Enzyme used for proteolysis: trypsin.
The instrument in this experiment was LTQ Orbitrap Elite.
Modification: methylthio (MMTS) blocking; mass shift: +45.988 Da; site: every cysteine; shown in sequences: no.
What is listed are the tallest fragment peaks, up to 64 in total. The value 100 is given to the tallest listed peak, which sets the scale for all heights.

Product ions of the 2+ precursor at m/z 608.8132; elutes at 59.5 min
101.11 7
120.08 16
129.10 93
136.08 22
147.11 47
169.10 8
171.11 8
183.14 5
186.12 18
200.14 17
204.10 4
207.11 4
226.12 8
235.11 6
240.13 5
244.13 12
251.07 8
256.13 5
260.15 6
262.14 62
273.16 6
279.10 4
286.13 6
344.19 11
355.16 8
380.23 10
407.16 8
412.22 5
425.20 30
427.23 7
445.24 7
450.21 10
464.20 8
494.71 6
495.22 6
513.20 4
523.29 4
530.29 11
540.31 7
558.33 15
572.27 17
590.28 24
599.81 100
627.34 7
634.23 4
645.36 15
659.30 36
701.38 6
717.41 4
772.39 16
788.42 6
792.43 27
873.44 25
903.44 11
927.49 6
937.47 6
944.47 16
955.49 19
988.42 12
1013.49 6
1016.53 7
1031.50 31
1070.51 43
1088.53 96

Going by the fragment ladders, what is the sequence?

Precursor at m/z 608.8132 and 2+, hence neutral mass 1215.612 Da.

y series from the C-terminal end, starting value H2O + H+ (19.018):
y1 147.11: +128.09 = K
y2 262.14: +115.03 = D
y3 425.20: +163.06 = Y
y4 572.27: +147.07 = F
y5 659.30: +87.03 = S
y6 772.39: +113.09 = L/I
y7 873.44: +101.05 = T
y8 944.47: +71.03 = A
y9 1031.50: +87.03 = S
y10 1088.53: +57.03 = G
Gap between the last y ion and the whole peptide (MH+): 128.09 = K

Reading from the N-terminal end, the b series starts at a proton (1.007):
b? 273.16: +272.15 = a gap, left open
b? 344.19: +71.03 = A
b? 445.24: +101.05 = T
b? 558.33: +113.09 = L/I
b? 645.36: +87.03 = S
b? 792.43: +147.07 = F
b? 955.49: +163.06 = Y
b? 1070.51: +115.02 = D
Spacing between the final b ion and MH+ minus water: 128.10 = K

The matched sequence, KGSATISFYDK, has a theoretical mass of 1215.614 Da. Telling L from I takes more than these masses.

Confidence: very strong, 99%
Annotation:
599.81,parent-H2O²⁺
1088.53,y10
129.10,y1-H2O
262.14,y2
147.11,y1
1070.51,b10
659.30,y5
1031.50,y9
425.20,y3
792.43,b8
873.44,y7
136.08,immonium Y
955.49,b9
572.27,y4
944.47,y8
772.39,y6
120.08,immonium F
645.36,b7
558.33,b6
244.13,y2-H2O
344.19,b4
169.10,b2-NH3
101.11,a1
627.34,b7-H2O
427.23,b5-H2O
540.31,b6-H2O
445.24,b5
273.16,b3
1013.49,y9-H2O
937.47,b9-H2O
235.11,internal-SF
927.49,a9
256.13,b3-NH3
207.11,internal-SF-CO
279.10,internal-YD